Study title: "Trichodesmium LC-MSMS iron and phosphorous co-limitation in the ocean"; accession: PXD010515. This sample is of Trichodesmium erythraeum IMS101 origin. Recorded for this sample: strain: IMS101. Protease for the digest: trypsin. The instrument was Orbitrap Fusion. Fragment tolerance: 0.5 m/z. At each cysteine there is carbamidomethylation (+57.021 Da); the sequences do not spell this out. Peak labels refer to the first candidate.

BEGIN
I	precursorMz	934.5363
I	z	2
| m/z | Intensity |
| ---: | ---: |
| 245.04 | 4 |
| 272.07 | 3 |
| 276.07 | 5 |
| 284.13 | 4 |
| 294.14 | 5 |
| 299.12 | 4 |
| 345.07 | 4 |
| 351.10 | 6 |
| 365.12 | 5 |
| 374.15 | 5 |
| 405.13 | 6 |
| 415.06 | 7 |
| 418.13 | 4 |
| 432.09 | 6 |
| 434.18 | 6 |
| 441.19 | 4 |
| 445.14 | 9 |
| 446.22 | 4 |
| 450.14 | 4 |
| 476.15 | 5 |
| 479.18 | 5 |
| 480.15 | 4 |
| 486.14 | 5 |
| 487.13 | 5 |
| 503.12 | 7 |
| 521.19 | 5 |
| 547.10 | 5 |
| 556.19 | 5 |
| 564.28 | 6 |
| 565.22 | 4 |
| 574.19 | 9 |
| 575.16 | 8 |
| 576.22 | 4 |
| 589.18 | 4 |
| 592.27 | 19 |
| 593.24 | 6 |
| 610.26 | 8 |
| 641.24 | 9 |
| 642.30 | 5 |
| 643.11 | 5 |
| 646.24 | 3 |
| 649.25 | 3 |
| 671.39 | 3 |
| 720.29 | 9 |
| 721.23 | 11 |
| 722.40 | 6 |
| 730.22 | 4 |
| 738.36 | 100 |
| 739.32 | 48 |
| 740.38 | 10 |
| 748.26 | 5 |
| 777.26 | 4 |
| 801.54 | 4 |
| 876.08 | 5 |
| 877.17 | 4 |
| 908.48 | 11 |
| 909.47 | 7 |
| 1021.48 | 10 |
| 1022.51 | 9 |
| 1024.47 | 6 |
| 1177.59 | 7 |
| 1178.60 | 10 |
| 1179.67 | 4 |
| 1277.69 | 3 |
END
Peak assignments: y3 +NLK at 374.15 | y4 +A at 445.14 | y6 +PV at 641.24 | y7 +P at 738.36 | y9 +GL at 908.48 | y10 +L at 1021.48 | y12 +GV at 1177.59 | b5 at 450.14 | b6 +A at 521.19 | b7 +A at 592.27 | b9 +VG at 748.26 | y7-NH3 at 721.23 | b5-H2O at 432.09 | b6-H2O at 503.12 | b7-H2O at 574.19 | b9-H2O at 730.22 | a4 at 351.10 | a9 or y7-H2O at 720.29 | b7+i at 593.24 | y6+i at 642.30 | y7-NH3+i at 722.40 | y7+i at 739.32 | y9+i at 909.47
Shortlist:
1) SSGFAAAVGVLGLPPVANLK [near certain]
PTMs: none | Elemental formula: C86H142N22O24 | Theoretical neutral mass: 1867.0567 Da | Intensity explained: 60% | Bond coverage: 11 of 19 | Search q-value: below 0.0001 | Protein match: Sulfotransferase (Tery_1481, Q115Q4) | Protein's organism: Trichodesmium erythraeum | Observed mass: 1867.058 Da | Order taken from the database: S1-A5, G12-L13, P15-V16, N18-K20